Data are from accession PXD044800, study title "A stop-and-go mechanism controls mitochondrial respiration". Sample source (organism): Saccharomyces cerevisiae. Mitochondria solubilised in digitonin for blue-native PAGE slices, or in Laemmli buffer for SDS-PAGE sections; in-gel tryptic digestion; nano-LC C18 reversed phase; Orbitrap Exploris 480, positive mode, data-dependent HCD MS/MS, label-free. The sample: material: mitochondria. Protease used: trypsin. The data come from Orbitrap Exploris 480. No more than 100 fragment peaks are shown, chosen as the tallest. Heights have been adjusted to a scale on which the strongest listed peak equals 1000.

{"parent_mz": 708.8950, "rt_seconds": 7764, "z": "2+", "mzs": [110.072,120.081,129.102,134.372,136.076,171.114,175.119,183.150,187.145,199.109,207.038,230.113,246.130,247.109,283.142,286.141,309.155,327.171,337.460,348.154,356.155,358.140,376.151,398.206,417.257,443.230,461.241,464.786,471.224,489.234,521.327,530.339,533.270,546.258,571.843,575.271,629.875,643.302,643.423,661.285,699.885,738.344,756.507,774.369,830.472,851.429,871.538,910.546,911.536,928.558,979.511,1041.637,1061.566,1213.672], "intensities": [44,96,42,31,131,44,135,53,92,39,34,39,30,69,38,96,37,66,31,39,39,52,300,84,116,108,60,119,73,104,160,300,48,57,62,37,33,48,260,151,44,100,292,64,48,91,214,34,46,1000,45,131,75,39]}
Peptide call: [Gln->pyro-Glu]-QYTLGDLILNKR
Reliability: 0.99
Chemical formula: C64H105N17O19; Precursor mass error: -1.3 ppm; Explained intensity: 74%; Bonds covered: 9 of 11; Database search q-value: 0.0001; Protein match: COX3 mRNA-specific translational activator PET494 (PET494, P07390); Organism: Saccharomyces cerevisiae; Precursor neutral mass: 1415.775 Da
Annotation: 928.558 (y8), 376.151 (b3), 530.339 (y4), 756.507 (y6), 643.423 (y5), 871.538 (y7), 521.327 (y9^2), 661.285 (b6), 175.119 (y1), 136.076 (imm Y), 1041.637 (y9), 464.786 (y8^2), 417.257 (y3), 489.234 (b4), 286.141 (int LGD), 471.224 (b4-H2O), 247.109 (a2), 774.369 (b7), 571.843 (y10^2), 461.241 (a4), 546.258 (b5), 358.140 (b3-H2O), 911.536 (y8-NH3), 171.114 (int LG), 699.885 (precursor-H2O^2), 348.154 (a3), 910.546 (y8-H2O)